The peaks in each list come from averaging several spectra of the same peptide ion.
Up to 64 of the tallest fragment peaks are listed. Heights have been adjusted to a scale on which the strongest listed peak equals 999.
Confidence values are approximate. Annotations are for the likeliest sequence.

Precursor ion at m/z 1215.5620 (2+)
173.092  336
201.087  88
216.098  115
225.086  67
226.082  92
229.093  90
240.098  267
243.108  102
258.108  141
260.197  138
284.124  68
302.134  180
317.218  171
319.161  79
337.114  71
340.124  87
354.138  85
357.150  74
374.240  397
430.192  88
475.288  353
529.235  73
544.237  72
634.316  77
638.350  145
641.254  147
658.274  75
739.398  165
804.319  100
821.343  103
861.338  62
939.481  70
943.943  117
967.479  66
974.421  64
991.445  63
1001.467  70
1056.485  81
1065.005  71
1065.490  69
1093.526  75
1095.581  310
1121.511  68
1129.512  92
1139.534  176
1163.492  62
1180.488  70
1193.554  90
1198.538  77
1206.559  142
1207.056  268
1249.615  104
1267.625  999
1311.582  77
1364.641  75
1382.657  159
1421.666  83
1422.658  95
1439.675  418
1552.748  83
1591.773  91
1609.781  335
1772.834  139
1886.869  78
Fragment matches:
1267.625	y12+
1439.675	y14+
374.240	y4+
475.288	y5+
173.092	b2+
1609.781	y16+
1095.581	y10+
1207.056	p-NH3++
240.098	int. EQ-H2O
302.134	b3+
317.218	y3+
739.398	y7+
1382.657	y13+
641.254	b6-NH3+
638.350	y6+
1206.559	p-H2O++
258.108	int. EQ
1772.834	y17+
260.197	y2+
943.943	y18++
216.098	int. TGG
1249.615	y12-H2O+
821.343	b7+
243.108	int. QN
804.319	b7-NH3+
1422.658	y14-NH3+
1129.512	y21++
1591.773	y16-H2O+
229.093	int. NN
430.192	b4+
201.087	int. AE
1421.666	y14-H2O+
1552.748	y15+
1056.485	y20-NH3++
1886.869	y18+
634.316	y12++
658.274	b6+
1364.641	y13-H2O+
357.150	int. QNN
544.237	b5+
1065.005	y20++
939.481	y9+
1065.490	y20++ M+1
284.124	b3-H2O+
974.421	b9-NH3+
991.445	b9+
861.338	b8-NH3+
1163.492	b11+
Sequence: TAEQNNYGIGN(deam)GDRAETYTGGLK - confident
Monoisotopic mass: 2429.1095 Da
Intensity explained: 85%
Backbone bonds with an ion: 18 of 22

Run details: The sample originates from Escherichia coli. The experiment used HCD for fragmentation.